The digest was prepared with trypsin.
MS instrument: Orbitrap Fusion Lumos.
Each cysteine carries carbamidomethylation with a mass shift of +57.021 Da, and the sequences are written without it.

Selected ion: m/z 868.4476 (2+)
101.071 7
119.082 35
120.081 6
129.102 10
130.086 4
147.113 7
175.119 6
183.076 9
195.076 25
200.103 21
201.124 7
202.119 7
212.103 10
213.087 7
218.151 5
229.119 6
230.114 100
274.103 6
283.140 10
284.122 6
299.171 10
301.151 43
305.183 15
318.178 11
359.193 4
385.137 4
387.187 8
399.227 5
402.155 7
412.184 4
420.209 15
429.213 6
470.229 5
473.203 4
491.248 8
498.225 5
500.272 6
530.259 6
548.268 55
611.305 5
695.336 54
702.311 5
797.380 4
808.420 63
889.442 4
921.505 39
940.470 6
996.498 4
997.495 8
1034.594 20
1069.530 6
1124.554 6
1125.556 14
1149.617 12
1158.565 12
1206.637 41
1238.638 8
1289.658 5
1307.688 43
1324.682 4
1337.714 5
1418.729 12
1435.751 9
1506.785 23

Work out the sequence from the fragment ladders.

The 2+ precursor ion, m/z 868.4476, has neutral mass 1734.881 Da.

y ions, from the C-terminus, starting at water plus a proton (19.018):
y1 147.113: +128.095 = K
y2 218.151: +71.038 = A
y3 305.183: +87.032 = S
y4 420.209: +115.026 = D
y5 491.248: +71.039 = A
y6 548.268: +57.020 = G
y7 695.336: +147.068 = F
y8 808.420: +113.084 = L/I
y9 921.505: +113.085 = L/I
y10 1034.594: +113.089 = L/I
y11 1149.617: +115.023 = D
y12 1206.637: +57.020 = G
y13 1307.688: +101.051 = T
y14 1435.751: +128.063 = Q
y15 1506.785: +71.034 = A
From the last y ion up to MH+: 229.10 = perhaps Q + T (order unknown)

We read the b series from the N-terminus, starting from a proton (1.007):
b2 230.114: +229.107 = perhaps Q + T (order unknown)
b3 301.151: +71.037 = A
b4 429.213: +128.062 = Q
b5 530.259: +101.046 = T
b7 702.311: +172.052 = perhaps D + G (order unknown)

Partial sequence: [229.107]AQTGDLLLFGADSAK. I and L are not distinguished.

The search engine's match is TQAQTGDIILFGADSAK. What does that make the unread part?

TQ weighs 229.106, for the gap of 229.107.
Whole peptide: calculated 1734.879 Da, measured 1734.881.

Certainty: 99%
Peak labels: 230.114 (b2), 808.420 (y8), 548.268 (y6), 695.336 (y7), 1307.688 (y13), 301.151 (b3), 1206.637 (y12), 921.505 (y9), 1506.785 (y15), 200.103 (int(QA)), 1034.594 (y10), 305.183 (y3), 420.209 (y4), 1418.729 (y14-NH3), 1149.617 (y11), 283.140 (b3-H2O), 212.103 (b2-H2O), 129.102 (y1-H2O), 1435.751 (y14), 491.248 (y5), 387.187 (int(TGDI)), 147.113 (y1), 101.071 (imm. Q), 201.124 (y2-NH3), 202.119 (a2), 213.087 (b2-NH3), 229.119 (int(DI)), 429.213 (b4), 530.259 (b5), 274.103 (int(TGD)), 120.081 (imm. F), 284.122 (b3-NH3), 218.151 (y2), 399.227 (int(GDII)), 702.311 (b7), 412.184 (b4-NH3), 130.086 (y1-NH3), 797.380 (b8-H2O)